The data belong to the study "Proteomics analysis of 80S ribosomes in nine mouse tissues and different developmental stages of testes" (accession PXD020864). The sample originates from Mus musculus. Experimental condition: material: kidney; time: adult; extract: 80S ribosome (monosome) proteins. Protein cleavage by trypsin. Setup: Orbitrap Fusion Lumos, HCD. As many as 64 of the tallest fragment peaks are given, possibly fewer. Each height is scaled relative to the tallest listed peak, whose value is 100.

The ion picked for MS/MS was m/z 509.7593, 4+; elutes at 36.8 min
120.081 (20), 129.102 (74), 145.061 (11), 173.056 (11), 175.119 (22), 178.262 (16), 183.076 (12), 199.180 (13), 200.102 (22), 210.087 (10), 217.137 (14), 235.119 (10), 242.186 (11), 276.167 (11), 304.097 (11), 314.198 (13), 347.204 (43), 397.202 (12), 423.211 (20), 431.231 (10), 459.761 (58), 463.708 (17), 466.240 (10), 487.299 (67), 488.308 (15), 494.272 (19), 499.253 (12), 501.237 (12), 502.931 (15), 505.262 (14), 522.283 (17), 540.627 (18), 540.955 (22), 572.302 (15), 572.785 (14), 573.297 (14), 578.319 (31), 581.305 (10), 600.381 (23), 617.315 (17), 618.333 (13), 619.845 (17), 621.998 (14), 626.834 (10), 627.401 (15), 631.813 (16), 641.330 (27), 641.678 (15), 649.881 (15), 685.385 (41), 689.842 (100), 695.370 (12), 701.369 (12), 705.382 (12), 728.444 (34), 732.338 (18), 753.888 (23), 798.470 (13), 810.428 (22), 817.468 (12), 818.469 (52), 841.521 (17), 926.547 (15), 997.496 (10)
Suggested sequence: N(deam)GMILKPHFHKDWQQR
Certainty: 95%
Alternatives: n/a
Modifications: deamidation on N1
Formula: C92H138N28O23S
Theoretical neutral mass: 2035.0210 Da
Matched intensity: 32%
Bond coverage: 11 of 15
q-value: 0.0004
Species: Mus musculus
Interpreted peaks: 120.081 Imm-F | 145.061 a2 | 173.056 b2 | 175.119 y1 | 304.097 b3 | 431.231 y3 | 499.253 y7++ | 502.931 y11+++ | 505.262 parent-H2O++++ | 540.627 y12+++ | 572.785 y8++ | 578.319 y13+++ | 617.315 y4 | 621.998 y14+++ | 641.330 b6-NH3 | 689.842 y10++ | 732.338 y5 | 753.888 y11++ | 810.428 y12++ | 997.496 y7